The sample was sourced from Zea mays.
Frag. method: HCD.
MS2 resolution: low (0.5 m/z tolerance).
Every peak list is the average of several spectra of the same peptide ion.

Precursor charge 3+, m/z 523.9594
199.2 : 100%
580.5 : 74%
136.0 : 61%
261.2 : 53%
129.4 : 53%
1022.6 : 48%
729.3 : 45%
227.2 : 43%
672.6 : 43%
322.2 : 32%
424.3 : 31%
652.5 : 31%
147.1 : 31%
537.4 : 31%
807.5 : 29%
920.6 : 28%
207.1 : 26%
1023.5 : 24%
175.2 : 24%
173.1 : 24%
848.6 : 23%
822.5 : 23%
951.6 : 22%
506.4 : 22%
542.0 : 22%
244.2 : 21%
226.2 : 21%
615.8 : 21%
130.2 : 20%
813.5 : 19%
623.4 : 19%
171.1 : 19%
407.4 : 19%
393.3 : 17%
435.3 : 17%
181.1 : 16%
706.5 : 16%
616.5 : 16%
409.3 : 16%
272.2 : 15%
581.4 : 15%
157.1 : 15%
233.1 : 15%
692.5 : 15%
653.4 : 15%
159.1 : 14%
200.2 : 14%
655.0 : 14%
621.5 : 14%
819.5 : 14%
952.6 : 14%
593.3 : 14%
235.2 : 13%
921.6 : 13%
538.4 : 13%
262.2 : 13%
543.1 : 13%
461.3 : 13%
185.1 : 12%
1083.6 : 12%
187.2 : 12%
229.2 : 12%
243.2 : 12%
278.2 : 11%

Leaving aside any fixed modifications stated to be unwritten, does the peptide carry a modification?
The answer is no.

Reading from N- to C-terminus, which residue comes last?
It is lysine (K).

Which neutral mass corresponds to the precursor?
Take the m/z, subtract 1.00728, multiply what remains by 3, and you get 1568.856 Da.

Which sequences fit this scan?
ILLAHAEAVDLYNK
ID confidence: confident, 99%

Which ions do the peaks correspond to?
136.0: immonium Y
147.1: y1
199.2: a2
227.2: b2
243.2: y2-H2O
244.2: y2-NH3
261.2: y2
393.3: b4-H2O
424.3: y3
537.4: y4
538.4: y4 M+1
580.5: y10²⁺
615.8: y11²⁺
652.5: y5
653.4: y5 M+1
672.6: y12²⁺
729.3: y13²⁺
819.5: b8
822.5: y7
951.6: y8
952.6: y8 M+1
1022.6: y9
1023.5: y9 M+1